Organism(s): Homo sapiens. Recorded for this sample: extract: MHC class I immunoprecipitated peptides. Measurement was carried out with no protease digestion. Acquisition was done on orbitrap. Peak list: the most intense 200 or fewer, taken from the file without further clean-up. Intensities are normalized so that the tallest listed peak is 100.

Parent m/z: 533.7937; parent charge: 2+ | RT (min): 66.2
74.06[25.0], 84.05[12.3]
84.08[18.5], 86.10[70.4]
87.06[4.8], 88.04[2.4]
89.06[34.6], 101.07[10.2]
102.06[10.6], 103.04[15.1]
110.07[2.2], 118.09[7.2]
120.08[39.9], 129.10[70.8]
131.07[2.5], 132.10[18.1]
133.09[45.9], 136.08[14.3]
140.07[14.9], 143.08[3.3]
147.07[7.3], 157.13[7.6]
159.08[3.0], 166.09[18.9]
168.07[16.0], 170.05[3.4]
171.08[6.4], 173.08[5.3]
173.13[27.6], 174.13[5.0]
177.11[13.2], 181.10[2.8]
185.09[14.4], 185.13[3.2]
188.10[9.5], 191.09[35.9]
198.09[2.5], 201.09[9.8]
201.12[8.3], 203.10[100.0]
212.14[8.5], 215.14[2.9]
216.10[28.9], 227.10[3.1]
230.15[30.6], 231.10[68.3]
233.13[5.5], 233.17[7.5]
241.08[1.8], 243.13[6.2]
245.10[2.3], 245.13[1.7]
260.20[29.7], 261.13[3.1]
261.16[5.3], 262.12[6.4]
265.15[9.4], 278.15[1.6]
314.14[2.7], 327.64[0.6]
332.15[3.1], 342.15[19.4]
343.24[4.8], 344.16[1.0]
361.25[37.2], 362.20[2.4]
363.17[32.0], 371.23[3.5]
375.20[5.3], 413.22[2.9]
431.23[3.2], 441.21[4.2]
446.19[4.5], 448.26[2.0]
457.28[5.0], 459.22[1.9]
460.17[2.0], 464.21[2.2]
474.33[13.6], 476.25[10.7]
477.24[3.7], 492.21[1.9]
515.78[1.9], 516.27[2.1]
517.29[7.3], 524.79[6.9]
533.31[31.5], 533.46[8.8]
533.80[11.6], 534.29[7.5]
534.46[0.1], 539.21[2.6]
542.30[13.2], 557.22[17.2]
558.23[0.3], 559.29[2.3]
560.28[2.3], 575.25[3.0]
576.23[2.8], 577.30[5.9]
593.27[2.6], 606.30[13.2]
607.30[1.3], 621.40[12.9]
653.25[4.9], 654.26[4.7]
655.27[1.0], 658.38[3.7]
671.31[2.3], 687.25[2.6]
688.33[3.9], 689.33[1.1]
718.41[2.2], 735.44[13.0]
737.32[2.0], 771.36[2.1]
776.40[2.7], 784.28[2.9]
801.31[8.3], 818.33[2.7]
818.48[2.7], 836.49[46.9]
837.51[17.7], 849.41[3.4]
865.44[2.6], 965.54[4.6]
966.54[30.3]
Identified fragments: 132.10: y1 +I, 260.20: y2 +K, 361.25: y3 +T, 474.33: y4 +I, 621.40: y5 +F, 735.44: y6 +N, 836.49: y7 +T, 965.54: y8 +E, 231.10: b2 +TE, 332.15: b3 +T, 343.24: y3-18, 718.41: y6-17, 818.48: y7-18, 314.14: b3-18, 575.25: b5-18, 576.23: b5-17, 688.33: b6-18, 74.06: a1, 203.10: a2, 524.79: p-18^2+, 363.17: int(TNF), 375.20: int(NFI), 476.25: int(TNFI), 492.21: int(ETNF), 84.05: immonium E-18, 84.08: immonium K-17, 86.10: immonium L/I, 87.06: immonium N, 102.06: immonium E, 120.08: immonium F, 689.33: b6-18 M+1
Peptide call: TETNFITKI (confident, 99%)
Formula: C48H79N11O16; Calculated monoisotopic mass: 1065.5706 Da; Precursor error: +2.1 ppm; Protein match: Retinoid isomerohydrolase (RPE65, Q16518); Location: 147-155
Further peaks fit a co-eluting peptide: NTDEPPM(ox)VF/2 at m/z 533.23, with 166.09: y1, 216.10: b2, 265.15: y2, 460.17: b4, 557.22: b5, 606.30: y5, 801.31: b7